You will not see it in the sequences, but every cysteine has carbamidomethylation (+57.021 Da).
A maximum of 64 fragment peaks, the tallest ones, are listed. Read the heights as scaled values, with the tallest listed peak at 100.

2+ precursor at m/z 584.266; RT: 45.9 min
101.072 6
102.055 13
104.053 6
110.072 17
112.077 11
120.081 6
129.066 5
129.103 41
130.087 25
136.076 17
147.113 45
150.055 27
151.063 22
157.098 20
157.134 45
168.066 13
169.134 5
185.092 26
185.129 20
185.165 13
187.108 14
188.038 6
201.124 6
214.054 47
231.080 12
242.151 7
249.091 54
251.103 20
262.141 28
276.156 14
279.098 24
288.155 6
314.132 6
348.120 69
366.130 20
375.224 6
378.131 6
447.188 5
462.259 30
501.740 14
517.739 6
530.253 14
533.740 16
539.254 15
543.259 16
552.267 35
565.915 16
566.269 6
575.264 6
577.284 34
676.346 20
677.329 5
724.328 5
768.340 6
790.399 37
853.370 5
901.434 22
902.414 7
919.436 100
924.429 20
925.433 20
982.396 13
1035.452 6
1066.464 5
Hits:
- TM[Oxidation]ENVDSLDK - 99%
PTMs: oxidation on M2 | Molecular formula: C46H78N12O21S | Calculated monoisotopic mass: 1166.5125 Da | Explained intensity: 49% | Taxon: Homo sapiens | Neutral mass: 1166.517 Da | Order not shown by the fragments: none
Identified fragments: 147.113 = y1 +K | 262.141 = y2 +D | 375.224 = y3 +L | 462.259 = y4 +S | 577.284 = y5 +D | 676.346 = y6 +V | 790.399 = y7 +N | 919.436 = y8 +E | 1066.464 = y9 +M[Oxidation] | 533.740 = y9^2+ | 249.091 = b2 +TM[Oxidation] | 378.131 = b3 +E | 129.103 = y1-H2O | 130.087 = y1-NH3 | 901.434 = y8-H2O | 902.414 = y8-NH3 | 501.740 = y9-CH4SO^2+ | 185.092 = b2-CH4SO | 231.080 = b2-H2O | 552.267 = precursor-CH4SO^2+ | 575.264 = precursor-H2O^2+ | 102.055 = imm(E) | 104.053 = imm(M)

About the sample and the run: Source organism: Homo sapiens. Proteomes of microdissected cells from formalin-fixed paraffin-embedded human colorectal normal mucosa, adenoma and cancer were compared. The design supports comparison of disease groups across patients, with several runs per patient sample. Conditions of this sample: material: colorectal tissue, microdissected cells (FFPE); clinical group: adenoma. The protease here was trypsin. Fragment ions were generated by HCD.